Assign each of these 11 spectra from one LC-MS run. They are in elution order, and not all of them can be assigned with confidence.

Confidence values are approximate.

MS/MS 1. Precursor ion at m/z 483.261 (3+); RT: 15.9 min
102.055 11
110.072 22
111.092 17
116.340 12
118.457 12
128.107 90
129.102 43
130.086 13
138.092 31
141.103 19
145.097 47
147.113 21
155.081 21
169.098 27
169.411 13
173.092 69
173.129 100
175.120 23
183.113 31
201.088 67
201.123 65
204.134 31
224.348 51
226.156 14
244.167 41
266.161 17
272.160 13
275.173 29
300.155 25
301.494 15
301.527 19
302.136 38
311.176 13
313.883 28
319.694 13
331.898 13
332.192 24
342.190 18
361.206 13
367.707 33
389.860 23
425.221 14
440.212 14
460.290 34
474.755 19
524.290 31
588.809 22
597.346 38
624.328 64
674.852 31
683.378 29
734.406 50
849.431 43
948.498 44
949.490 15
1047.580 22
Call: VTAEVVDHHK(+57.02)GAK
Confidence: tentative
Runners-up: VTAEVVDHH(+57.02)KGAK (doubtful)
Precursor neutral mass: 1446.761 Da
Ions assigned (best match):
102.055 11 E immonium
110.072 22 H immonium
111.092 17 ?
116.340 12 ?
118.457 12 ?
128.107 90 ?
129.102 43 y1-H2O
130.086 13 y1-NH3
138.092 31 y3^2+
141.103 19 ?
145.097 47 internal TA-CO
147.113 21 y1
155.081 21 internal TA-H2O
169.098 27 ?
169.411 13 ?
173.092 69 internal TA
173.129 100 a2
175.120 23 ?
183.113 31 b2-H2O
201.088 67 internal AE
201.123 65 b2
204.134 31 ?
224.348 51 ?
226.156 14 ?
244.167 41 a3
266.161 17 ?
272.160 13 b3
275.173 29 y3
300.155 25 internal AEV
301.494 15 ?
301.527 19 ?
302.136 38 internal TAE
311.176 13 ?
313.883 28 ?
319.694 13 ?
331.898 13 ?
332.192 24 ?
342.190 18 ?
361.206 13 ?
367.707 33 y6^2+
389.860 23 ?
425.221 14 y7^2+
440.212 14 ?
460.290 34 y4
474.755 19 y8^2+
524.290 31 y9^2+
588.809 22 y10^2+
597.346 38 y5
624.328 64 y11^2+
674.852 31 y12^2+
683.378 29 ?
734.406 50 y6
849.431 43 y7
948.498 44 y8
949.490 15 ?
1047.580 22 y9

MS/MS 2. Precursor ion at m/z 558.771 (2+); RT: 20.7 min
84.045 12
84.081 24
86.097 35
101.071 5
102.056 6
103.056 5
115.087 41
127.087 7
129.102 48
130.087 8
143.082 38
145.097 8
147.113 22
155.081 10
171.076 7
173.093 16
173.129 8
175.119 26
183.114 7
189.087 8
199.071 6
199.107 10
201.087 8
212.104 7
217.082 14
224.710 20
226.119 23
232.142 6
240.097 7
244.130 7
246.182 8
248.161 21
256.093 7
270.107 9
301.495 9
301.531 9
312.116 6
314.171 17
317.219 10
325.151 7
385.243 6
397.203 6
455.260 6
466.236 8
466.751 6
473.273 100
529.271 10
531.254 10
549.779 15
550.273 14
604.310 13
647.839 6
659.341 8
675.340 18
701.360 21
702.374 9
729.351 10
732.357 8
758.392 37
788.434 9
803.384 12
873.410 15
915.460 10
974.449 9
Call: AATDGPMPQTK
Confidence: confident
Runners-up: n/a
Matched intensity: 50%
Precursor neutral mass: 1115.527 Da
Ions assigned:
84.045 12 Q-NH3 immonium
84.081 24 K-NH3 immonium
86.097 35 ?
101.071 5 Q immonium
102.056 6 ?
103.056 5 ?
115.087 41 a2
127.087 7 ?
129.102 48 y1-H2O
130.087 8 y1-NH3
143.082 38 b2
145.097 8 ?
147.113 22 y1
155.081 10 ?
171.076 7 ?
173.093 16 ?
173.129 8 ?
175.119 26 ?
183.114 7 ?
189.087 8 ?
199.071 6 ?
199.107 10 ?
201.087 8 ?
212.104 7 ?
217.082 14 ?
224.710 20 ?
226.119 23 b3-H2O
232.142 6 ?
240.097 7 ?
244.130 7 b3
246.182 8 ?
248.161 21 y2
256.093 7 ?
270.107 9 internal DGP
301.495 9 ?
301.531 9 ?
312.116 6 ?
314.171 17 ?
317.219 10 ?
325.151 7 ?
385.243 6 ?
397.203 6 ?
455.260 6 y4-H2O
466.236 8 ?
466.751 6 ?
473.273 100 y4
529.271 10 ?
531.254 10 ?
549.779 15 ?
550.273 14 ?
604.310 13 y5
647.839 6 ?
659.341 8 ?
675.340 18 ?
701.360 21 y6
702.374 9 ?
729.351 10 ?
732.357 8 ?
758.392 37 y7
788.434 9 ?
803.384 12 ?
873.410 15 y8
915.460 10 ?
974.449 9 y9

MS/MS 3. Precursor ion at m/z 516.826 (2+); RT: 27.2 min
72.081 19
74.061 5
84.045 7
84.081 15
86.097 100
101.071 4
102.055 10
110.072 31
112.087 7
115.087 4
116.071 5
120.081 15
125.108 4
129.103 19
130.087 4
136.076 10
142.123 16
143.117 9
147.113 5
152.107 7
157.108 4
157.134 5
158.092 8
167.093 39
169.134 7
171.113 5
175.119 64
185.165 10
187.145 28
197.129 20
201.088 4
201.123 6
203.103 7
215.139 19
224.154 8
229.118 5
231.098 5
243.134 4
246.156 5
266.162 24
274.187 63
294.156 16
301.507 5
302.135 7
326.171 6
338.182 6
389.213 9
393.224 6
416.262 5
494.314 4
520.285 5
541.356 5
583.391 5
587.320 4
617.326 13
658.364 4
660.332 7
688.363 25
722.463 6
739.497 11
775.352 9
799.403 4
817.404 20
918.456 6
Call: not identified
Precursor neutral mass: 1031.637 Da

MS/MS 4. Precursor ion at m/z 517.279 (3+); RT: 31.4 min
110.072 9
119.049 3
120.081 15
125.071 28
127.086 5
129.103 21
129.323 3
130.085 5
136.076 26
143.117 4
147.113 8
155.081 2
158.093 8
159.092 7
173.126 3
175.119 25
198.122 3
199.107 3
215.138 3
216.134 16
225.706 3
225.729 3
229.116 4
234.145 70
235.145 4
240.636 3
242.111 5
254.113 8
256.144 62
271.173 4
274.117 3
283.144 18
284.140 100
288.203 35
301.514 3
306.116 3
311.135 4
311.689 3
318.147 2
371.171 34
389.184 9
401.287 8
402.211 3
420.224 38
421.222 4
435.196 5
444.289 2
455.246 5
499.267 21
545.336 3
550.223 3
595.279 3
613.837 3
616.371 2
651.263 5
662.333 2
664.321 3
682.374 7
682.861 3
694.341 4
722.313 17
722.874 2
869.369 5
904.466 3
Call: NAHERPDLATVGLR selected as M+1
Confidence: tentative
Runners-up: N(+0.98)AHERPDLATVGLR (doubtful)
Precursor neutral mass: 1548.815 Da (M+1 peak)
Ions assigned (best match):
110.072 9 H immonium
119.049 3 ?
120.081 15 ?
125.071 28 ?
127.086 5 ?
129.103 21 ?
129.323 3 ?
130.085 5 ?
136.076 26 ?
143.117 4 ?
147.113 8 ?
155.081 2 ?
158.093 8 a2
159.092 7 ?
173.126 3 ?
175.119 25 y1
198.122 3 ?
199.107 3 ?
215.138 3 ?
216.134 16 ?
225.706 3 ?
225.729 3 ?
229.116 4 ?
234.145 70 ?
235.145 4 ?
240.636 3 ?
242.111 5 ?
254.113 8 ?
256.144 62 ?
271.173 4 y2-NH3
274.117 3 ?
283.144 18 ?
284.140 100 ?
288.203 35 y2
301.514 3 ?
306.116 3 b3-NH3
311.135 4 ?
311.689 3 ?
318.147 2 ?
371.171 34 ?
389.184 9 ?
401.287 8 ?
402.211 3 ?
420.224 38 ?
421.222 4 ?
435.196 5 ?
444.289 2 y4
455.246 5 y12^3+
499.267 21 ?
545.336 3 y5
550.223 3 ?
595.279 3 ?
613.837 3 y11^2+
616.371 2 y6
651.263 5 ?
662.333 2 ?
664.321 3 ?
682.374 7 y12^2+
682.861 3 ?
694.341 4 ?
722.313 17 ?
722.874 2 ?
869.369 5 ?
904.466 3 ?

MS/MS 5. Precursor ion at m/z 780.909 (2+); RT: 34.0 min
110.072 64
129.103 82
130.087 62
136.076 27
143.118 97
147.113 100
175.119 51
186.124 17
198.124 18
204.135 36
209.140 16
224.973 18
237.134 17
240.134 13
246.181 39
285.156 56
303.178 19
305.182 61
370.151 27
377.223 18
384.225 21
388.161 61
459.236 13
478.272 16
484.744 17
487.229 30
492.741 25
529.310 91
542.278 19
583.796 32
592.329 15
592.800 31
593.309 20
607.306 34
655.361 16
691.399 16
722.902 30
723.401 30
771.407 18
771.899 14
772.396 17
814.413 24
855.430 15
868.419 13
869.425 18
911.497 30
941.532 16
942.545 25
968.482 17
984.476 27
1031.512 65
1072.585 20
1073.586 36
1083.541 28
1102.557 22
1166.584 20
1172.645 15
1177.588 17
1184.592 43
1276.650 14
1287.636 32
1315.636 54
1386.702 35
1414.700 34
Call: (+57.02)-LNVEARDEVTMVK
Confidence: tentative
Runners-up: n/a
Precursor neutral mass: 1559.803 Da
Ions assigned:
110.072 64 ?
129.103 82 y1-H2O
130.087 62 y1-NH3
136.076 27 ?
143.118 97 a1
147.113 100 y1
175.119 51 ?
186.124 17 ?
198.124 18 ?
204.135 36 ?
209.140 16 ?
224.973 18 ?
237.134 17 ?
240.134 13 ?
246.181 39 y2
285.156 56 b2
303.178 19 ?
305.182 61 ?
370.151 27 ?
377.223 18 y3
384.225 21 b3
388.161 61 ?
459.236 13 ?
478.272 16 y4
484.744 17 ?
487.229 30 ?
492.741 25 b8^2+
529.310 91 ?
542.278 19 b9^2+
583.796 32 b10-H2O^2+
592.329 15 ?
592.800 31 b10^2+
593.309 20 ?
607.306 34 ?
655.361 16 ?
691.399 16 ?
722.902 30 ?
723.401 30 ?
771.407 18 ?
771.899 14 precursor-H2O^2+
772.396 17 precursor-NH3^2+
814.413 24 ?
855.430 15 b7
868.419 13 ?
869.425 18 ?
911.497 30 ?
941.532 16 ?
942.545 25 ?
968.482 17 ?
984.476 27 b8
1031.512 65 y9-NH3
1072.585 20 ?
1073.586 36 ?
1083.541 28 b9
1102.557 22 ?
1166.584 20 b10-H2O
1172.645 15 ?
1177.588 17 y10
1184.592 43 b10
1276.650 14 y11
1287.636 32 a11
1315.636 54 b11
1386.702 35 a12
1414.700 34 b12

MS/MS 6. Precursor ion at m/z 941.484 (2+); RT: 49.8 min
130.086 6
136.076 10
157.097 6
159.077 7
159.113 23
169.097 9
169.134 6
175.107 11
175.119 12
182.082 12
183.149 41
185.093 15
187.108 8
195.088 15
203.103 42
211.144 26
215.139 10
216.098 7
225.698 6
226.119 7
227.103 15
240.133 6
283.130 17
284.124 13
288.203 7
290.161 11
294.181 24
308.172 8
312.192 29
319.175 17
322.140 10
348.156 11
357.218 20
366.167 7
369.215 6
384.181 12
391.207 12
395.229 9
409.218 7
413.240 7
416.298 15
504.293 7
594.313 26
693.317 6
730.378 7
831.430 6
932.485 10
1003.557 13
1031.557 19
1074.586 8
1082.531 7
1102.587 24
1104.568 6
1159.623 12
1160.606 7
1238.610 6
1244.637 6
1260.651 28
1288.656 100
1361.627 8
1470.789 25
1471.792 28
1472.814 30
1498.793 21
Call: TVRFPETTVAGEPITTY
Confidence: confident
Runners-up: n/a
Matched intensity: 45%
Precursor neutral mass: 1880.953 Da
Ions assigned:
130.086 6 ?
136.076 10 Y immonium
157.097 6 ?
159.077 7 ?
159.113 23 ?
169.097 9 ?
169.134 6 ?
175.107 11 ?
175.119 12 ?
182.082 12 y1
183.149 41 ?
185.093 15 ?
187.108 8 ?
195.088 15 ?
203.103 42 ?
211.144 26 ?
215.139 10 ?
216.098 7 ?
225.698 6 ?
226.119 7 ?
227.103 15 ?
240.133 6 ?
283.130 17 y2
284.124 13 internal GEP
288.203 7 ?
290.161 11 ?
294.181 24 internal PIT-H2O
308.172 8 ?
312.192 29 internal PIT
319.175 17 ?
322.140 10 ?
348.156 11 ?
357.218 20 ?
366.167 7 y3-H2O
369.215 6 ?
384.181 12 y3
391.207 12 ?
395.229 9 ?
409.218 7 ?
413.240 7 internal PITT
416.298 15 ?
504.293 7 b4
594.313 26 y5
693.317 6 ?
730.378 7 b6
831.430 6 b7
932.485 10 b8
1003.557 13 a9
1031.557 19 b9
1074.586 8 ?
1082.531 7 ?
1102.587 24 b10
1104.568 6 ?
1159.623 12 b11
1160.606 7 ?
1238.610 6 ?
1244.637 6 ?
1260.651 28 ?
1288.656 100 b12
1361.627 8 ?
1470.789 25 a14
1471.792 28 a14 M+1
1472.814 30 ?
1498.793 21 b14

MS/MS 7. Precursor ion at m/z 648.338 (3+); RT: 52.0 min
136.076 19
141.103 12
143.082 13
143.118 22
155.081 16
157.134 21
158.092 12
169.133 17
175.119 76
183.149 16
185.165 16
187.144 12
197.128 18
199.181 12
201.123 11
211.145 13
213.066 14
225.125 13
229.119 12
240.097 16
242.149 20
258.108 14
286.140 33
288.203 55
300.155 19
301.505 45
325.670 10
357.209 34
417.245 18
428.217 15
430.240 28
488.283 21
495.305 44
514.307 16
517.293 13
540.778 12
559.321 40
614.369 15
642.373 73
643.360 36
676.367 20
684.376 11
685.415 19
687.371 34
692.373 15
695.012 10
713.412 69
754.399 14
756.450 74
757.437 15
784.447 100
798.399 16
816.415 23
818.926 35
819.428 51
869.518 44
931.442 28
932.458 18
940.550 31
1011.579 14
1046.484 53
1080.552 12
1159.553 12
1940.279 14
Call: (+57.02)-RAPLFAALDDEQAAELR
Confidence: leaning
Runners-up: n/a
Precursor neutral mass: 1941.992 Da
Ions assigned:
136.076 19 ?
141.103 12 ?
143.082 13 internal AA
143.118 22 ?
155.081 16 ?
157.134 21 ?
158.092 12 y1-NH3
169.133 17 ?
175.119 76 y1
183.149 16 internal PL-CO
185.165 16 ?
187.144 12 ?
197.128 18 ?
199.181 12 ?
201.123 11 internal LD-CO
211.145 13 internal PL
213.066 14 ?
225.125 13 ?
229.119 12 internal LD
240.097 16 internal EQ-H2O
242.149 20 ?
258.108 14 internal EQ
286.140 33 ?
288.203 55 y2
300.155 19 internal ALD
301.505 45 ?
325.670 10 ?
357.209 34 b6^2+
417.245 18 y3
428.217 15 ?
430.240 28 ?
488.283 21 y4
495.305 44 b4
514.307 16 ?
517.293 13 ?
540.778 12 ?
559.321 40 y5
614.369 15 ?
642.373 73 b5
643.360 36 ?
676.367 20 ?
684.376 11 ?
685.415 19 a6
687.371 34 ?
692.373 15 ?
695.012 10 ?
713.412 69 b6
754.399 14 ?
756.450 74 a7
757.437 15 ?
784.447 100 b7
798.399 16 ?
816.415 23 y7
818.926 35 ?
819.428 51 ?
869.518 44 ?
931.442 28 y8
932.458 18 ?
940.550 31 ?
1011.579 14 ?
1046.484 53 y9
1080.552 12 ?
1159.553 12 y10
1940.279 14 ?

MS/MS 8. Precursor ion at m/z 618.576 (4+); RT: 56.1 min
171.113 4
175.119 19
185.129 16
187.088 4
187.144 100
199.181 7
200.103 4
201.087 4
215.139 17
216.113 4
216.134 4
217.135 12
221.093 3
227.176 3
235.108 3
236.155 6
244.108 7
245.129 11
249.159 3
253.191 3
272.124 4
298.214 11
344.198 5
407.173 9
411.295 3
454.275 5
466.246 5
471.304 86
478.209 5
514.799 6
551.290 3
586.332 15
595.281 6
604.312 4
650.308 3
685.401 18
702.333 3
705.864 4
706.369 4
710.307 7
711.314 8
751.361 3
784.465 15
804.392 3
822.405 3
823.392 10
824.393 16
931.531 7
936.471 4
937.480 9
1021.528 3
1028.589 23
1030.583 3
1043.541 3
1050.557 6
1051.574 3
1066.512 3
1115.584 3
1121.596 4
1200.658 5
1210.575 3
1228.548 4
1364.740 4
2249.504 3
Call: TLYGWAEASKYATPFVVDPAKR selected as M+1
Confidence: fairly confident
Runners-up: n/a
Matched intensity: 66%
Precursor neutral mass: 2470.275 Da (M+1 peak)
Ions assigned:
171.113 4 ?
175.119 19 y1
185.129 16 ?
187.088 4 ?
187.144 100 a2
199.181 7 ?
200.103 4 ?
201.087 4 internal AE
215.139 17 b2
216.113 4 internal GW-CO
216.134 4 internal SK
217.135 12 internal PF-CO
221.093 3 internal YG
227.176 3 ?
235.108 3 internal YA
236.155 6 y4^2+
244.108 7 internal GW
245.129 11 internal PF
249.159 3 ?
253.191 3 ?
272.124 4 internal AEA
298.214 11 ?
344.198 5 internal PFV
407.173 9 internal YGW
411.295 3 ?
454.275 5 y4-NH3
466.246 5 ?
471.304 86 y4
478.209 5 internal YGWA
514.799 6 y9^2+
551.290 3 ?
586.332 15 y5
595.281 6 ?
604.312 4 ?
650.308 3 ?
685.401 18 y6
702.333 3 ?
705.864 4 ?
706.369 4 ?
710.307 7 ?
711.314 8 ?
751.361 3 ?
784.465 15 y7
804.392 3 ?
822.405 3 ?
823.392 10 ?
824.393 16 ?
931.531 7 y8
936.471 4 ?
937.480 9 ?
1021.528 3 ?
1028.589 23 y9
1030.583 3 ?
1043.541 3 ?
1050.557 6 ?
1051.574 3 ?
1066.512 3 ?
1115.584 3 ?
1121.596 4 ?
1200.658 5 ?
1210.575 3 ?
1228.548 4 ?
1364.740 4 ?
2249.504 3 ?

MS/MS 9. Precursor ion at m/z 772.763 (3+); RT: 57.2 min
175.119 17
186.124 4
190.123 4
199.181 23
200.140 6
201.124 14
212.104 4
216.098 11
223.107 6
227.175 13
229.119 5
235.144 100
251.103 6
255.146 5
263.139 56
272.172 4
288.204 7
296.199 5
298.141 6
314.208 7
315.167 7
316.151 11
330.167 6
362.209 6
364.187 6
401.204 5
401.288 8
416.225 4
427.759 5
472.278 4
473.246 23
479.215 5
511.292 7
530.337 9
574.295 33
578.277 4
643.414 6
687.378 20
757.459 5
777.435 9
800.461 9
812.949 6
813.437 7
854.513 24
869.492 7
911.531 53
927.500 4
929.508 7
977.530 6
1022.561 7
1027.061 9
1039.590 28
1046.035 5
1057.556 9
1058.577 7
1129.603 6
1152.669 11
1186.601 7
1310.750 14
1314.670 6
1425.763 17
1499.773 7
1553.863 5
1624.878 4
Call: YVVTDIAKDGTLQGPNLELLR selected as M+1
Confidence: confident
Runners-up: n/a
Matched intensity: 70%
Precursor neutral mass: 2315.267 Da (M+1 peak)
Ions assigned:
175.119 17 y1
186.124 4 ?
190.123 4 ?
199.181 23 internal LL-CO
200.140 6 internal AK
201.124 14 internal VT
212.104 4 internal PN
216.098 11 ?
223.107 6 ?
227.175 13 internal LL
229.119 5 internal DI
235.144 100 a2
251.103 6 ?
255.146 5 ?
263.139 56 b2
272.172 4 ?
288.204 7 y2
296.199 5 ?
298.141 6 internal VTD-H2O
314.208 7 ?
315.167 7 internal AKD
316.151 11 internal VTD
330.167 6 internal TDI
362.209 6 b3
364.187 6 ?
401.204 5 internal TDIA
401.288 8 y3
416.225 4 ?
427.759 5 y7^2+
472.278 4 ?
473.246 23 ?
479.215 5 ?
511.292 7 y9-H2O^2+
530.337 9 y4
574.295 33 ?
578.277 4 b5
643.414 6 y5
687.378 20 ?
757.459 5 y6
777.435 9 y14^2+
800.461 9 ?
812.949 6 y15^2+
813.437 7 ?
854.513 24 y7
869.492 7 y16^2+
911.531 53 y8
927.500 4 ?
929.508 7 ?
977.530 6 y18^2+
1022.561 7 y9-NH3
1027.061 9 y19^2+
1039.590 28 y9
1046.035 5 ?
1057.556 9 ?
1058.577 7 ?
1129.603 6 ?
1152.669 11 y10
1186.601 7 ?
1310.750 14 y12
1314.670 6 ?
1425.763 17 y13
1499.773 7 ?
1553.863 5 y14
1624.878 4 y15

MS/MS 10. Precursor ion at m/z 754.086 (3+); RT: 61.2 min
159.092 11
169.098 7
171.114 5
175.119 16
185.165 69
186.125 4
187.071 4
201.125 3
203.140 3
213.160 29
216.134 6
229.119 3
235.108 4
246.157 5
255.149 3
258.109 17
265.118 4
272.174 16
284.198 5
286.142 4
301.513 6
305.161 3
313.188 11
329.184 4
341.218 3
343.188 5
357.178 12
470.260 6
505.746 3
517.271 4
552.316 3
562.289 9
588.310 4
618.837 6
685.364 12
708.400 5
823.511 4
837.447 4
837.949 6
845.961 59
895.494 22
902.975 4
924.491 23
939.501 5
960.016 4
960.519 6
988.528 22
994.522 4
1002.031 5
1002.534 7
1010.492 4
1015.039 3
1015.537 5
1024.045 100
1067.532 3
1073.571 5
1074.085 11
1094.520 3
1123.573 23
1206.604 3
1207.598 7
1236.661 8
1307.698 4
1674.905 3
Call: IVAGEVPATVVRETETTLAFR selected as M+1
Confidence: confident
Runners-up: n/a
Matched intensity: 65%
Precursor neutral mass: 2259.236 Da (M+1 peak)
Ions assigned:
159.092 11 ?
169.098 7 internal PA
171.114 5 internal VA
175.119 16 y1
185.165 69 a2
186.125 4 ?
187.071 4 internal GE
201.125 3 internal TV
203.140 3 ?
213.160 29 b2
216.134 6 ?
229.119 3 internal EV
235.108 4 ?
246.157 5 ?
255.149 3 ?
258.109 17 internal AGE
265.118 4 ?
272.174 16 ?
284.198 5 b3
286.142 4 internal GEV
301.513 6 ?
305.161 3 y2-NH3
313.188 11 ?
329.184 4 ?
341.218 3 b4
343.188 5 ?
357.178 12 internal VAGE
470.260 6 b5
505.746 3 ?
517.271 4 ?
552.316 3 ?
562.289 9 ?
588.310 4 ?
618.837 6 ?
685.364 12 ?
708.400 5 y6
823.511 4 ?
837.447 4 y7
837.949 6 ?
845.961 59 y15^2+
895.494 22 y16^2+
902.975 4 ?
924.491 23 ?
939.501 5 ?
960.016 4 y17^2+
960.519 6 b19-H2O^2+
988.528 22 y18^2+
994.522 4 ?
1002.031 5 ?
1002.534 7 ?
1010.492 4 ?
1015.039 3 y19-H2O^2+
1015.537 5 y19-NH3^2+
1024.045 100 y19^2+
1067.532 3 y9
1073.571 5 y20^2+
1074.085 11 ?
1094.520 3 ?
1123.573 23 ?
1206.604 3 y10-NH3
1207.598 7 y10-NH3 M+1
1236.661 8 ?
1307.698 4 ?
1674.905 3 ?

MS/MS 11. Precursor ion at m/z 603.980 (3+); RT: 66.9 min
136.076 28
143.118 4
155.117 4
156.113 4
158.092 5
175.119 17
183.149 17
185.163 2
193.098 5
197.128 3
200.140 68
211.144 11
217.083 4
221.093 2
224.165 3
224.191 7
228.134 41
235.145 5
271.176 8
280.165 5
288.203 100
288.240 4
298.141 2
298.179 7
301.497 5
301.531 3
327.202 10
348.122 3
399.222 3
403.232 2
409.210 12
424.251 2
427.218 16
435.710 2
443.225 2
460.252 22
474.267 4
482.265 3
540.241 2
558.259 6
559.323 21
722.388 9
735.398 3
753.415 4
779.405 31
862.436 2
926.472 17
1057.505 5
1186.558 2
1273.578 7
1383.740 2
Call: (+57.02)-GLVPLSEMFGYVGDLR
Confidence: leaning
Runners-up: n/a
Precursor neutral mass: 1808.918 Da
Ions assigned:
136.076 28 Y immonium
143.118 4 ?
155.117 4 ?
156.113 4 ?
158.092 5 y1-NH3
175.119 17 y1
183.149 17 internal PL-CO
185.163 2 ?
193.098 5 internal GY-CO
197.128 3 internal VP
200.140 68 a2
211.144 11 internal PL
217.083 4 internal SE
221.093 2 internal GY
224.165 3 ?
224.191 7 ?
228.134 41 b2
235.145 5 ?
271.176 8 y2-NH3
280.165 5 y5^2+
288.203 100 y2
288.240 4 ?
298.141 2 ?
298.179 7 internal PLS
301.497 5 ?
301.531 3 ?
327.202 10 b3
348.122 3 internal SEM
399.222 3 ?
403.232 2 y3
409.210 12 ?
424.251 2 b4
427.218 16 internal PLSE
435.710 2 ?
443.225 2 y4-NH3
460.252 22 y4
474.267 4 ?
482.265 3 ?
540.241 2 ?
558.259 6 internal PLSEM
559.323 21 y5
722.388 9 y6
735.398 3 b7-H2O
753.415 4 b7
779.405 31 y7
862.436 2 ?
926.472 17 y8
1057.505 5 y9
1186.558 2 y10
1273.578 7 y11
1383.740 2 ?

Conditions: The origin of the sample is Streptomyces peucetius subsp. caesius. Protease for the digest: trypsin. Spectra from Q Exactive HF, fragmentation method HCD.